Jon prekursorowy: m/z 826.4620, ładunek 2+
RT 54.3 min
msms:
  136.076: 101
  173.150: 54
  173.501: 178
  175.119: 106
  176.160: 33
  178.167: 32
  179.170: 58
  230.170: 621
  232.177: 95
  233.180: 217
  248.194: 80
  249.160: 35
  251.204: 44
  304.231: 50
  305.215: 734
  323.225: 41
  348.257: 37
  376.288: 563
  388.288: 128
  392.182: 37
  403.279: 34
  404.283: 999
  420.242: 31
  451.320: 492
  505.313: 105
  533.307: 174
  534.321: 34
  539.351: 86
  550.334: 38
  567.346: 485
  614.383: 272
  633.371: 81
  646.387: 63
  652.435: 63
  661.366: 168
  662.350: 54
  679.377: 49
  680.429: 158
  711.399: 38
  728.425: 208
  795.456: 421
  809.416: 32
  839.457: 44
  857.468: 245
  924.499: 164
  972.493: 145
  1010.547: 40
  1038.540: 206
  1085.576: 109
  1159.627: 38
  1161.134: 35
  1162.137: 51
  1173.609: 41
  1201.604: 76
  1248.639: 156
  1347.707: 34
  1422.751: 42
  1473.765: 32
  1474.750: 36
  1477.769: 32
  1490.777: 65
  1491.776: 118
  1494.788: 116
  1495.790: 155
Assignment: [+304.2071]-VYLDENYK[+304.2071] - 99%
PTMs: a TMTpro tag on the N-terminus and a TMTpro tag on K8
Molecular formula: C64[13C]14H120N12[15N]4O22
Theoretical neutral mass: 1650.9114 Da
Precursor error: -1.2 ppm
Bond coverage: 7 of 7
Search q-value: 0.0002
Protein match: Inositol polyphosphate-5-phosphatase A (Inpp5a, D3ZZX1)
Protein positions: 89-96
Species: Rattus norvegicus
Stretches of unproven order: none
Fragment assignments: Imm-Y = 136.076 | cleaved tag = 305.215 | a1 = 376.288 | internal YLD = 392.182 | b1 = 404.283 | y1 = 451.320 | a2 = 539.351 | b2 = 567.346 | y2 = 614.383 | a3 = 652.435 | b3 = 680.429 | y3-17 = 711.399 | y3 = 728.425 | b4 = 795.456 | y4-18 = 839.457 | y4 = 857.468 | b5 = 924.499 | y5 = 972.493 | a6 = 1010.547 | b6 = 1038.540 | y6 = 1085.576 | a7 = 1173.609 | b7 = 1201.604 | y7 = 1248.639

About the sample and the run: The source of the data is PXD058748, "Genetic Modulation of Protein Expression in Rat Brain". Species sampled: Rattus norvegicus. Recorded for this sample: material: whole brain. The protease here was trypsin. Recorded with HCD fragmentation (instrument: Orbitrap Fusion).